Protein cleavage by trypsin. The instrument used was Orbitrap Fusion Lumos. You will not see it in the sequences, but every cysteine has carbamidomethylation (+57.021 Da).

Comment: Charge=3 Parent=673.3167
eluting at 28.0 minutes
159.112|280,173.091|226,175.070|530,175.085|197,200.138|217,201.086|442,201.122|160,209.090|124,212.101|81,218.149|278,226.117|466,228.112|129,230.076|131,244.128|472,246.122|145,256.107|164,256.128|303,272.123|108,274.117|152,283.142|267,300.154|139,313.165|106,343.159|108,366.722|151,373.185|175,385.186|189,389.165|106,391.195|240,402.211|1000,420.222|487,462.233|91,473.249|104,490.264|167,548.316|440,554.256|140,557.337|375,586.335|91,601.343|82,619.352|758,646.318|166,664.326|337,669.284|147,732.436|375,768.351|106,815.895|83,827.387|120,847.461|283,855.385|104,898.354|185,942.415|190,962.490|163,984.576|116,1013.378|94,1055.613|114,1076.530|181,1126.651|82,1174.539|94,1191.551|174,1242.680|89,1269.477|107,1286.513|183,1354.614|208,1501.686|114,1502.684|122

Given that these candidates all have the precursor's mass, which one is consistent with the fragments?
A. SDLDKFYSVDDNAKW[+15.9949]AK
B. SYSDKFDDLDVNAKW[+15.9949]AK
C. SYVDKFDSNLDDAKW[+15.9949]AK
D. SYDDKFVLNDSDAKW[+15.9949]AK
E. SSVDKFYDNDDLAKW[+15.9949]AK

Selected: E, SSVDKFYDNDDLAKW[+15.9949]AK. b and y ions matched in the spectrum: 4 for A, 4 for B, 8 for C, 5 for D and 18 for E.

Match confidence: probable
Explained peaks:
b2: 175.070
y2-H2O: 200.138
y2-NH3: 201.122
y2: 218.149
int. DN: 230.076
int. DK: 244.128
int. W[+15.9949]A-CO: 246.122
b3-H2O: 256.128
int. W[+15.9949]A: 274.117
int. DLA: 300.154
y6 2+: 366.722
b4: 389.165
int. DKF: 391.195
y3-H2O: 402.211
y3: 420.222
int. AKW[+15.9949]A: 473.249
int. VDKF: 490.264
y4: 548.316
int. DKFY: 554.256
y5: 619.352
b6-H2O: 646.318
b6: 664.326
y6: 732.436
b7: 827.387
y7: 847.461
b8: 942.415
y8: 962.490
y9: 1076.530
y10-NH3: 1174.539
y10: 1191.551
b11-NH3: 1269.477
b11: 1286.513
y11: 1354.614
y12: 1501.686
y12 iso1: 1502.684